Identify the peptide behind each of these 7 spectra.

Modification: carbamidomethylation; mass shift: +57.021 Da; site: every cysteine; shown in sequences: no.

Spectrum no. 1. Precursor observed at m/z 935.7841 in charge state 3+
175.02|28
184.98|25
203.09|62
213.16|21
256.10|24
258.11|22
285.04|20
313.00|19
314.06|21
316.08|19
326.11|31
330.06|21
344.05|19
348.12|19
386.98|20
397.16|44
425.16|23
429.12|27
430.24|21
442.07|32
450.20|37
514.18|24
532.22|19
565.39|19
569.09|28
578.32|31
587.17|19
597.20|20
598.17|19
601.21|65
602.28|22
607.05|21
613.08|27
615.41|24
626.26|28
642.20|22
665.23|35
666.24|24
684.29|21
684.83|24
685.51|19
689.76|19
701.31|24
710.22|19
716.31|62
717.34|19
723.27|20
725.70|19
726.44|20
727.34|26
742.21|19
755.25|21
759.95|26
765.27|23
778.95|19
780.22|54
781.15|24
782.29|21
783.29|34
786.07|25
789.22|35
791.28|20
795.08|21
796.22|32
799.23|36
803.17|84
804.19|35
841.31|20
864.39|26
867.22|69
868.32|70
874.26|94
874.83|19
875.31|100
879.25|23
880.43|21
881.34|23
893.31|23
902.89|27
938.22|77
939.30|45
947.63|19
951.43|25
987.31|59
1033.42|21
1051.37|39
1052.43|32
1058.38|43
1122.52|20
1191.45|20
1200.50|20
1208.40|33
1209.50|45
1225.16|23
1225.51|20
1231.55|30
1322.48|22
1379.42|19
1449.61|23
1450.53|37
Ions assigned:
175.02: y1 +R
450.20: y4 +AM[Oxidation]G
578.32: y5 +Q
665.23: y6 +S
780.22: y7 +D
867.22: y8 +S
938.22: y9 +A
1051.37: y10 +I
1122.52: y11 +A
1209.50: y12 +S
1231.55: y24++
344.05: b3 +ETI
1208.40: b11
689.76: b13++ +LG
1449.61: b14 +A
1033.42: y10-H2O
326.11: b3-H2O
597.20: b6-H2O
716.31: b14-H2O++
203.09: a2
316.08: a3
587.17: a6
799.23: y16++ or b15++
781.15: y7 iso1
939.30: y9 iso1
1052.43: y10 iso1
First choice: ETIAAEDILHDLGAFSAIASDSQAM[Oxidation]GR
How sure: 0.99
Close rivals: n/a
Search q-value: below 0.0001; Measured neutral mass: 2804.330 Da

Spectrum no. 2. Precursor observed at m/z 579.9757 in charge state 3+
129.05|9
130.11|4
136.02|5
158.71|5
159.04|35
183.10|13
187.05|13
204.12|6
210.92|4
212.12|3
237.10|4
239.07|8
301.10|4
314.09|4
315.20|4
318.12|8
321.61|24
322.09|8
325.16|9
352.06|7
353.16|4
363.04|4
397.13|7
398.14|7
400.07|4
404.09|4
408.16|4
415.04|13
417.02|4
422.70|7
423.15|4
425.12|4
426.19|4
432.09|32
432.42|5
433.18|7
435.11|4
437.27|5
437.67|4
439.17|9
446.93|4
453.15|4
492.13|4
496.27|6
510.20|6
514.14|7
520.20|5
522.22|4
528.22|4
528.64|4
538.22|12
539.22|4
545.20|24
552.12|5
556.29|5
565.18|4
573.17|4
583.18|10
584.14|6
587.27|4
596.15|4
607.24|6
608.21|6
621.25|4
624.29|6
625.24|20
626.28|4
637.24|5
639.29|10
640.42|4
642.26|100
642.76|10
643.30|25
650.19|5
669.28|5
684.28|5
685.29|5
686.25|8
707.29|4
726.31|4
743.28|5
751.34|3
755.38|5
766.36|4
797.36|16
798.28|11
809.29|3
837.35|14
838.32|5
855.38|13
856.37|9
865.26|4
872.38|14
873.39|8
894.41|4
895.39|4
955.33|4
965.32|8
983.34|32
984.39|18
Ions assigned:
204.12: y2 +GK
318.12: y3 +N
432.09: y4 +N
545.20: y5 +I
642.26: y6 +P
321.61: y6++
755.38: y7 +I
669.28: y12++
187.05: b2 +SV
538.22: b5 +LTH
639.29: b6 +T
726.31: b7 +S
855.38: b8 +E
983.34: b9 +Q
129.05: y1-H2O
301.10: y3-NH3
415.04: y4-NH3
528.22: y5-NH3
624.29: y6-H2O
625.24: y6-NH3
520.20: b5-H2O
621.25: b6-H2O
837.35: b8-H2O
159.04: a2
539.22: b5 iso1
626.28: y6-NH3 iso1
640.42: b6 iso1
838.32: b8-H2O iso1
856.37: b8 iso1
984.39: b9 iso1
First choice: SVLTHTSEQIPINNGK
How sure: 0.99
Close rivals: n/a
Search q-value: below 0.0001; Measured neutral mass: 1736.905 Da

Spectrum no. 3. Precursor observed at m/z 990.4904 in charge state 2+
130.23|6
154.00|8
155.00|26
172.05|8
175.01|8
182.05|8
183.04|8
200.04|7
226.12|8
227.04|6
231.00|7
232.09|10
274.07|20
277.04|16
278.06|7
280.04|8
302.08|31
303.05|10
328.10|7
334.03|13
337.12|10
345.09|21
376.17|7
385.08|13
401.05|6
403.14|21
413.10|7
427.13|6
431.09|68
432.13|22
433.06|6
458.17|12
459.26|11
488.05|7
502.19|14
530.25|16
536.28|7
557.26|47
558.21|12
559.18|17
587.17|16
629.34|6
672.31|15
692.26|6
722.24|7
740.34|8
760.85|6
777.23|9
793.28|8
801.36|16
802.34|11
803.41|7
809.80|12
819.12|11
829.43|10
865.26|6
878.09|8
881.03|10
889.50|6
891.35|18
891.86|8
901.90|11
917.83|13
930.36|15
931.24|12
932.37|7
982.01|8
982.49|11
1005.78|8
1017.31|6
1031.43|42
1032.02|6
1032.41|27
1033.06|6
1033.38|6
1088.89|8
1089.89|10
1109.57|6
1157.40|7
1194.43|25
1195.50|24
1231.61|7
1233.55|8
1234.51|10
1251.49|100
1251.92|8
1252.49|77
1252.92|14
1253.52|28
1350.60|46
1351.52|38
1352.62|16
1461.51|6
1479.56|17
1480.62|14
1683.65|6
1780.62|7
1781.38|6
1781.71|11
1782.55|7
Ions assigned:
175.01: y1 +R
232.09: y2 +G
345.09: y3 +L
458.17: y4 +I
557.26: y5 +V
672.31: y6 +D
801.36: y7 +E
930.36: y8 +E
1031.43: y9 +T
1194.43: y10 +Y
1251.49: y11 +G
1350.60: y12 +V
1479.56: y13 +E
740.34: y13++
1683.65: y15 +GF
891.35: y16++ +P
200.04: b2 +QA
328.10: y3-NH3
1233.55: y11-H2O
1234.51: y11-NH3
182.05: b2-H2O
183.04: b2-NH3
280.04: b3-NH3
337.12: b4-NH3
172.05: a2
558.21: y5 iso1
1351.52: y12 iso1
1480.62: y13 iso1
First choice: QAPGFEVGYTEEDVILGR
How sure: 0.99
Close rivals: n/a
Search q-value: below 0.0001; Measured neutral mass: 1978.966 Da

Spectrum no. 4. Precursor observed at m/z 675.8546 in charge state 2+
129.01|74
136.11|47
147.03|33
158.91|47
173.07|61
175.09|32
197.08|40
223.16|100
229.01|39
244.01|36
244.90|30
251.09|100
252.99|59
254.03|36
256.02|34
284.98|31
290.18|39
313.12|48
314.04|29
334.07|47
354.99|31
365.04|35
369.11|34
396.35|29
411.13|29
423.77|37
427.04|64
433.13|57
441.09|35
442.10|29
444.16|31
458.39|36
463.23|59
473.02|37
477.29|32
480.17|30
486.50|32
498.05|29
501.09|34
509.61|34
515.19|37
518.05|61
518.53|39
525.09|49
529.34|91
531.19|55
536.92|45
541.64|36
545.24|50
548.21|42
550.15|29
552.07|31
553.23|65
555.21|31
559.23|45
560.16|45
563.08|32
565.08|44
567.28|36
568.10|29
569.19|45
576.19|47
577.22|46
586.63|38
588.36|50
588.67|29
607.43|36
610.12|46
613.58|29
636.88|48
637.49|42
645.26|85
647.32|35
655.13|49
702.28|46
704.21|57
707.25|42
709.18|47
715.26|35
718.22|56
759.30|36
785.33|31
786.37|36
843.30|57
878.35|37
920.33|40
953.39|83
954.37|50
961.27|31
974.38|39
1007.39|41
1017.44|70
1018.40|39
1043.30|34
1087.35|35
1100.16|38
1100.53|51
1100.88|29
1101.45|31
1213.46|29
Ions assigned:
147.03: y1 +K
433.13: y4 +DNG
548.21: y5 +D
647.32: y6 +V
843.30: y8 +PV
1100.53: y11 +SGL
1213.46: y12 +I
607.43: y12++
251.09: b2 +HI
129.01: y1-H2O
223.16: a2
480.17: a5
First choice: HISGLPVVDDNGK
How sure: 0.90
Close rivals: n/a
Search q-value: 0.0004; Measured neutral mass: 1349.695 Da

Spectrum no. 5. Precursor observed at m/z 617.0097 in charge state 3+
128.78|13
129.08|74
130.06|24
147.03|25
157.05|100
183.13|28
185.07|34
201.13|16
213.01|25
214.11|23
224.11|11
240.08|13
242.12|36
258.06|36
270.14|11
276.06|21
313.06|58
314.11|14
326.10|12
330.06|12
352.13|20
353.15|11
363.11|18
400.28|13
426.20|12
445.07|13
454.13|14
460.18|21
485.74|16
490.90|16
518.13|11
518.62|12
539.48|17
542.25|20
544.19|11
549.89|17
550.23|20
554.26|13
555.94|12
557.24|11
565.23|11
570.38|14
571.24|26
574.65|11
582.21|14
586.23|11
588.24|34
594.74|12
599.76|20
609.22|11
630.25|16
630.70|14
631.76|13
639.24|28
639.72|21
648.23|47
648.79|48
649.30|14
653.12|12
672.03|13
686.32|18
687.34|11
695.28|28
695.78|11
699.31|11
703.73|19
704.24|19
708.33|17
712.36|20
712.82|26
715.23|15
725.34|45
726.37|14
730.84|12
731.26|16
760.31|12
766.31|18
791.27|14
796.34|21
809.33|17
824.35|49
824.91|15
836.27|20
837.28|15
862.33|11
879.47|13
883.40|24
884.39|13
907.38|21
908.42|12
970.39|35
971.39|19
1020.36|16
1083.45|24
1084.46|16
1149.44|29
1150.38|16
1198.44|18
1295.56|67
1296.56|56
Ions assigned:
147.03: y1 +K
276.06: y2 +E
460.18: y4 +AL
588.24: y5 +Q
725.34: y6 +H
796.34: y7 +A
883.40: y8 +S
970.39: y9 +S
485.74: y9++
1083.45: y10 +L
542.25: y10++
1198.44: y11 +D
599.76: y11++
1295.56: y12 +P
648.79: y12++
712.82: y13++ +K
185.07: b2 +AI
313.06: b3 +Q
426.20: b4 +L
554.26: b5 +K
326.10: b6++ +P
766.31: b7 +D
879.47: b8 +L
695.28: b13++
731.26: b14++ +A
129.08: y1-H2O
258.06: y2-H2O
571.24: y5-NH3
708.33: y6-NH3
157.05: a2
726.37: y6 iso1
884.39: y8 iso1
971.39: y9 iso1
1084.46: y10 iso1
1296.56: y12 iso1
First choice: AIQLKPDLSSAHQALEK
How sure: 0.99
Close rivals: n/a
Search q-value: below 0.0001; Measured neutral mass: 1848.007 Da

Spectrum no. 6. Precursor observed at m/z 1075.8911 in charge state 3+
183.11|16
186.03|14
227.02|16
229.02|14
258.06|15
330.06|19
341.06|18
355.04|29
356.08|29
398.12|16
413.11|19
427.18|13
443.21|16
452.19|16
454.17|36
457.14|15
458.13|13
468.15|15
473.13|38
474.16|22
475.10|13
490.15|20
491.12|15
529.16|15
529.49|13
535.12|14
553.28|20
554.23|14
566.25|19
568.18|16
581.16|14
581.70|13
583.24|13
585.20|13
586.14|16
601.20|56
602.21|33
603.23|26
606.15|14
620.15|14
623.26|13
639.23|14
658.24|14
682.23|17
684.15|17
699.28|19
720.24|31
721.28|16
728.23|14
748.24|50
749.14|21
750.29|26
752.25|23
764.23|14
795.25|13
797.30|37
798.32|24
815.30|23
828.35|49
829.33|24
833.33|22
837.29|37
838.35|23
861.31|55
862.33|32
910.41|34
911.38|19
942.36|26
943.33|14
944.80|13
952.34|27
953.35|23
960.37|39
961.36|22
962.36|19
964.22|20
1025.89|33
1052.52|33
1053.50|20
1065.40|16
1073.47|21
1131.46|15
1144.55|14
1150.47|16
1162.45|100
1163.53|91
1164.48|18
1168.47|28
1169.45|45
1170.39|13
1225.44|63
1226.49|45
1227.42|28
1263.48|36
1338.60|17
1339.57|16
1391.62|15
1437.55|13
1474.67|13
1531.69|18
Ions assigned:
828.35: y7
942.36: y8 +N
1168.47: y10 +PE
1225.44: y11 +G
1338.60: y12 +L
1437.55: y13 +V
1052.52: y18++
227.02: b2 +LI
457.14: b4 +DD
815.30: b8
944.80: b17++
258.06: y2-H2O
1150.47: y10-H2O
639.23: b6-H2O
797.30: b8-H2O
910.41: b9-H2O
585.20: y5-H2O or y10++
798.32: b8-H2O iso1
829.33: y7 iso1
911.38: b9-H2O iso1
943.33: y8 iso1
1226.49: y11 iso1
1339.57: y12 iso1
First choice: LIDDVTGTLPPYDQFIVLGPENPQEVVEK
How sure: 0.90
Close rivals: n/a
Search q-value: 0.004; Measured neutral mass: 3224.651 Da

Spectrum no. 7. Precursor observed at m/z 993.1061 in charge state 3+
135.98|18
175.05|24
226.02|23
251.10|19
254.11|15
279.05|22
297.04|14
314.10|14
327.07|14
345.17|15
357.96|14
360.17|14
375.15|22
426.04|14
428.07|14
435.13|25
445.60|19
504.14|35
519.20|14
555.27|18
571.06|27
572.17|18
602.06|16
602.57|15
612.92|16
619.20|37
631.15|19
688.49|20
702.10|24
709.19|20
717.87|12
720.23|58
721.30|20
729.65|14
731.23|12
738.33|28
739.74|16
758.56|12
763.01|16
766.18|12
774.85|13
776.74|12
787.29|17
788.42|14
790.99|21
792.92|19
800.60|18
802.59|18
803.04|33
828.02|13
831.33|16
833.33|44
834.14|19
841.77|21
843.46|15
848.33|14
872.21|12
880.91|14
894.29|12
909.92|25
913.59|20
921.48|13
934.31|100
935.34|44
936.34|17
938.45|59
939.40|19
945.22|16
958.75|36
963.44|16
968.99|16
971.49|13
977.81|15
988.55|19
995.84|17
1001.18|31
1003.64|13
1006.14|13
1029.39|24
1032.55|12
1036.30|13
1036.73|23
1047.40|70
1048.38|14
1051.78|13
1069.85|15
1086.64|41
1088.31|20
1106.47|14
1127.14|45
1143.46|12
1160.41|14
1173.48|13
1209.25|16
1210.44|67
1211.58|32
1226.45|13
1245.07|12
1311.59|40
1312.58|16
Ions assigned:
175.05: y1 +R
375.15: y3 +AE
504.14: y4 +E
619.20: y5 +D
720.23: y6 +T
833.33: y7 +L
934.31: y8 +T
1047.40: y9 +I
1210.44: y10 +Y
1311.59: y11 +T
977.81: y17++
1106.47: y19++ +QE
279.05: b2 +MF
766.18: b7
894.29: b8 +Q
1029.39: y9-H2O
435.13: b4-H2O
135.98: Imm-Y
721.30: y6 iso1
834.14: y7 iso1
935.34: y8 iso1
1048.38: y9 iso1
1211.58: y10 iso1
1312.58: y11 iso1
First choice: MFSSPESQENGQSQETYITLTDEAER
How sure: 0.99
Close rivals: n/a
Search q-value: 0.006; Measured neutral mass: 2976.296 Da

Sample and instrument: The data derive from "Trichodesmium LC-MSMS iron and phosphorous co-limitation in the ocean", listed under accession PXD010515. Source species: Trichodesmium erythraeum IMS101. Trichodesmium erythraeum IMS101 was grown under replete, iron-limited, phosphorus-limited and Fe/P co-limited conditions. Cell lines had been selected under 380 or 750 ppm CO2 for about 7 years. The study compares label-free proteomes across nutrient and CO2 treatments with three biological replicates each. The sample: strain: IMS101. Digested with trypsin. The mass spectrometer was Orbitrap Fusion. MS2 resolution: low (0.5 m/z tolerance).